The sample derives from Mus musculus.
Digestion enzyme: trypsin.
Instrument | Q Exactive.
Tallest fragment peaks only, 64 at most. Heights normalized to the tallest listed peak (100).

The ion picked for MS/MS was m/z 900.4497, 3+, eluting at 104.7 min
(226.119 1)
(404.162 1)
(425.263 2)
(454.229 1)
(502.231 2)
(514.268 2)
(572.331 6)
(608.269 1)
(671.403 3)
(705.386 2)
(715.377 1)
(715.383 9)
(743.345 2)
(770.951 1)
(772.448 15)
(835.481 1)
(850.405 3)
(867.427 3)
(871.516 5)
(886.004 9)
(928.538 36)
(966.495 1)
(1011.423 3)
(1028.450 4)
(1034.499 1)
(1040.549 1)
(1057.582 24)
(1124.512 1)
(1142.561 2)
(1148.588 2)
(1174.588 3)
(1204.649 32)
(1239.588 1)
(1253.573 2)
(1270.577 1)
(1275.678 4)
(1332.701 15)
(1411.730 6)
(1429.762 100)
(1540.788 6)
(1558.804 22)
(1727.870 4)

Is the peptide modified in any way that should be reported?
No modifications to list.

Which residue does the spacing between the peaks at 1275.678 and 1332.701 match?
The interval measures 57.023 and matches glycine (G), residue mass 57.021.

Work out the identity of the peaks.
1429.76 y13+; 928.54 y8+; 1204.65 y10+; 1057.58 y9+; 1558.80 y14+; 772.45 y6+; 1332.70 y12+; 715.38 y13++; 1540.79 y14-H2O+; 572.33 y4+; 871.52 y7+; 1275.68 y11+; 1028.45 b10+; 1011.42 b10-NH3+; 671.40 y5+; 743.35 b7+; 502.23 PGAFE internal; 425.26 y3+; 1148.59 y21++; 1124.51 b11-NH3+; 1270.58 b12+; 454.23 NPLE internal; 404.16 b4+; 226.12 PGA internal; 1040.55 y9-NH3+

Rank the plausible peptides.
MSANPLENNGIEPGAFEGVTVFHIR [confident]